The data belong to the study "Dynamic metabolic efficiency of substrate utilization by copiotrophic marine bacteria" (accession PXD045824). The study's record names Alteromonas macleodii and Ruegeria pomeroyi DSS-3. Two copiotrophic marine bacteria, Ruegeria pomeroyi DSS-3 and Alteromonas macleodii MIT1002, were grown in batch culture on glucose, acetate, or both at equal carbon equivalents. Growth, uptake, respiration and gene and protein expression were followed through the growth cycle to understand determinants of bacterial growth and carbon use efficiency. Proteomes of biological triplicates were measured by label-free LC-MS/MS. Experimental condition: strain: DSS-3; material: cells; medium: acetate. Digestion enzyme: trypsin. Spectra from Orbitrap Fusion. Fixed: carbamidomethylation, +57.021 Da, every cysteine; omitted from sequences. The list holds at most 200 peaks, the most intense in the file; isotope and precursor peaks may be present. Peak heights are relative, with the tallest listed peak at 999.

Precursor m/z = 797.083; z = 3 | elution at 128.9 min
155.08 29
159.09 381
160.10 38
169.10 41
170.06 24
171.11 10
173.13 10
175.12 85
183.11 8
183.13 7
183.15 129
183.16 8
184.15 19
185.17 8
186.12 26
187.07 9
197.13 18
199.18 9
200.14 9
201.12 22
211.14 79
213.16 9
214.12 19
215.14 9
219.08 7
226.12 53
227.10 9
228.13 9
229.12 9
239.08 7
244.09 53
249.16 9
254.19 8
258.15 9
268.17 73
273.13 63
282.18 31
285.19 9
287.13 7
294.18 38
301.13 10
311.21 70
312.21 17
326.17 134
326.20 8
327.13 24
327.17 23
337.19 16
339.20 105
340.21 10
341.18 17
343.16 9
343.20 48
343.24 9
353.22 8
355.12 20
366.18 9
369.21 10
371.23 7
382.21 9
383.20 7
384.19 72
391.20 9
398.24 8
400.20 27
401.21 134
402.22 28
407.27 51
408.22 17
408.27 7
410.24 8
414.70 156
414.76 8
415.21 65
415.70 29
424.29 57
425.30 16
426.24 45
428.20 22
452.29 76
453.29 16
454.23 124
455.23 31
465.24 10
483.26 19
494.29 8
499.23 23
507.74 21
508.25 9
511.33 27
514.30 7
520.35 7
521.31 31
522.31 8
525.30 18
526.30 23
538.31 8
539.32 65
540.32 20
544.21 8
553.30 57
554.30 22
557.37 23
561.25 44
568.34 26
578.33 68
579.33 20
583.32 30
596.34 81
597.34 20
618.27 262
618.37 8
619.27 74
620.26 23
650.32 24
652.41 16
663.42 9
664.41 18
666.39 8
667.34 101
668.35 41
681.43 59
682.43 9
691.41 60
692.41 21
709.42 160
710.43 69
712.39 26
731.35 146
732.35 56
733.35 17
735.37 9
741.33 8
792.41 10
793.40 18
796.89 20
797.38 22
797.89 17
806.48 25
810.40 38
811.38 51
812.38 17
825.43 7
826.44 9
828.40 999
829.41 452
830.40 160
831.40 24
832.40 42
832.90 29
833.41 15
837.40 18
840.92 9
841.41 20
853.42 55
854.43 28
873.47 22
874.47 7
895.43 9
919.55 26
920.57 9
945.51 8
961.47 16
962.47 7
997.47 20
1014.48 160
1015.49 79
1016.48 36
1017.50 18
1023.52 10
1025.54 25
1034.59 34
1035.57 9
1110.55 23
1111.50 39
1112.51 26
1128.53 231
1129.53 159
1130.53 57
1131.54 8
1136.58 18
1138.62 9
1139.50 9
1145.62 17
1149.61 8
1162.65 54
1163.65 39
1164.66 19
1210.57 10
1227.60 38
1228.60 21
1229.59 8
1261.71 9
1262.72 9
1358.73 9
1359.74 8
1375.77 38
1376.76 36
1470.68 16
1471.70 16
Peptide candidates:
1) LGPALSGLPLDQVNWPLGCPER - 99%
Intensity explained: 84%
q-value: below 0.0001
From protein: Glycosyl transferase CAP10 domain-containing protein (SPO0898, Q5LV04)
Protein positions: 15-36
Organism: Ruegeria pomeroyi
Measured neutral mass: 2388.227 Da
Residues the ladder does not order: L1-G2, P20-E21
Marked peaks: {"175.12": "y1 +R", "401.21": "y3 +PE", "561.25": "y4 +C", "618.27": "y5 +G", "731.35": "y6 +L", "366.18": "y6^2", "828.40": "y7 +P", "414.70": "y7^2", "1014.48": "y8 +W", "507.74": "y8^2", "1128.53": "y9 +N", "1227.60": "y10 +V", "1470.68": "y12 +DQ", "840.92": "y14^2 +PL", "171.11": "b2 +LG", "268.17": "b3 +P", "339.20": "b4 +A", "452.29": "b5 +L", "539.32": "b6 +S", "596.34": "b7 +G", "709.42": "b8 +L", "806.48": "b9 +P", "919.55": "b10 +L", "1034.59": "b11 +D", "1162.65": "b12 +Q", "1261.71": "b13 +V", "287.13": "y2-17", "383.20": "y3-18", "384.19": "y3-17", "544.21": "y4-17", "810.40": "y7-18", "811.38": "y7-17", "499.23": "y8-17^2", "1111.50": "y9-17", "1210.57": "y10-17", "832.40": "y14-17^2", "521.31": "b6-18", "578.33": "b7-18", "691.41": "b8-18", "1145.62": "b12-17", "1358.73": "b14-17", "311.21": "a4", "424.29": "a5", "511.33": "a6", "568.34": "a7", "681.43": "a8", "155.08": "internal-GP", "169.10": "internal-PA", "173.13": "internal-LS-28", "183.11": "internal-LS-18", "183.15": "internal-LP-28", "186.12": "internal-VN-28", "200.14": "internal-QV-28", "201.12": "internal-LS", "211.14": "internal-LP", "214.12": "internal-VN", "226.12": "internal-GPA", "227.10": "internal-PE", "228.13": "internal-QV", "229.12": "internal-LD", "244.09": "internal-DQ", "258.15": "internal-LSG", "273.13": "internal-NW-28", "282.18": "internal-PAL", "301.13": "internal-NW", "326.17": "internal-PLD", "343.16": "internal-DQV", "369.21": "internal-PALS", "371.23": "internal-LSGL", "400.20": "internal-VNW", "426.24": "internal-PALSG", "428.20": "internal-PLGC", "454.23": "internal-PLDQ", "553.30": "internal-PLDQV", "667.34": "internal-PLDQVN", "159.09": "immonium W", "160.10": "immonium W isotope", "184.15": "internal-LP-28 isotope", "312.21": "a4 isotope", "327.17": "internal-PLD isotope", "340.21": "b4 isotope", "402.22": "y3 isotope", "415.21": "y7^2 isotope", "425.30": "a5 isotope", "453.29": "b5 isotope", "455.23": "internal-PLDQ isotope", "508.25": "y8^2 isotope", "522.31": "b6-18 isotope", "540.32": "b6 isotope", "554.30": "internal-PLDQV isotope", "579.33": "b7-18 isotope", "597.34": "b7 isotope", "619.27": "y5 isotope", "668.35": "internal-PLDQVN isotope", "682.43": "a8 isotope", "692.41": "b8-18 isotope", "710.43": "b8 isotope", "732.35": "y6 isotope", "733.35": "y6 2nd isotope", "812.38": "y7-17 isotope", "829.41": "y7 isotope", "830.40": "y7 2nd isotope", "831.40": "y7 3rd isotope", "832.90": "y14-17^2 isotope", "920.57": "b10 isotope", "1015.49": "y8 isotope", "1112.51": "y9-17 isotope", "1129.53": "y9 isotope", "1130.53": "y9 2nd isotope", "1131.54": "y9 3rd isotope", "1163.65": "b12 isotope", "1164.66": "b12 2nd isotope", "1228.60": "y10 isotope", "1262.72": "b13 isotope", "1359.74": "b14-17 isotope"}